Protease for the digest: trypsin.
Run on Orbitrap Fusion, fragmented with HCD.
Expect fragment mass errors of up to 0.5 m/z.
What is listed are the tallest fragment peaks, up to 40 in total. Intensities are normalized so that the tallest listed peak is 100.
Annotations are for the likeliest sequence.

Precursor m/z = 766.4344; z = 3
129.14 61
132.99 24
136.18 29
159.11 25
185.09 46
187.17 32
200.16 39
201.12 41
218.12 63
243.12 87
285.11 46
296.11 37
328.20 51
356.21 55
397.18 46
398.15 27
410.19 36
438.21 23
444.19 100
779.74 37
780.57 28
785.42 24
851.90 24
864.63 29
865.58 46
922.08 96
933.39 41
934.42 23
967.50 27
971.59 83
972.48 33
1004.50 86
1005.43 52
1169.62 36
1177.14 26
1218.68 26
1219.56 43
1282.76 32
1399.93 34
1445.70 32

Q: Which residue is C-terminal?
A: Lysine, i.e. K.

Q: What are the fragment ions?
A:
b2 or y1-H2O: 129.14
immonium Y: 136.18
y2-H2O: 200.16
y2-NH3: 201.12
y2: 218.12
b3: 243.12
b4: 356.21
b5-NH3: 438.21
y4: 444.19
y13^2+: 779.74
y16^2+: 922.08
b18-H2O^2+ or b18-NH3^2+: 967.50
y17^2+: 971.59
y10: 1169.62
y11: 1282.76
y12: 1445.70

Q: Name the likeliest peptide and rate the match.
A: GANLVNGLLYIDLERVIPEAK (prob. 99%)